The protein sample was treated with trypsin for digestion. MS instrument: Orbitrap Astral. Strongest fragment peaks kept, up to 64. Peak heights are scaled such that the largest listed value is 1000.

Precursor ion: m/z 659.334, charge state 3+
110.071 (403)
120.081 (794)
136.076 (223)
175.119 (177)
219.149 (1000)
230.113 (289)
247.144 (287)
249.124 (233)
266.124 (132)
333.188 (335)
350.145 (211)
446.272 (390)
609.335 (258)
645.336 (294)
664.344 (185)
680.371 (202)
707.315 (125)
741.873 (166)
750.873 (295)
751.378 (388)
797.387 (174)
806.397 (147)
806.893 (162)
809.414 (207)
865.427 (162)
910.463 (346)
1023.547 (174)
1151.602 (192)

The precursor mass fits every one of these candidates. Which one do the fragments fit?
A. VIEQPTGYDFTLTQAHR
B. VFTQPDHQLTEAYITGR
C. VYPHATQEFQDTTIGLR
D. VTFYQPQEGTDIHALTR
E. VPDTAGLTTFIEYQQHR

B - VFTQPDHQLTEAYITGR.

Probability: 0.99
Fragment matches: imm H (110.071) | imm F (120.081) | imm Y (136.076) | y1 (175.119) | a2 (219.149) | internal-TQ (230.113) | b2 (247.144) | internal-FT (249.124) | internal-HQ (266.124) | y3 (333.188) | internal-PDH (350.145) | y4 (446.272) | y5 (609.335) | y6 (680.371) | y13-H2O²⁺ (741.873) | y13²⁺ (750.873) | y13²⁺+i (751.378) | y14-NH3²⁺ (806.397) | y14-NH3²⁺+i (806.893) | y7 (809.414) | y15²⁺ (865.427) | y8 (910.463) | y9 (1023.547) | y10 (1151.602)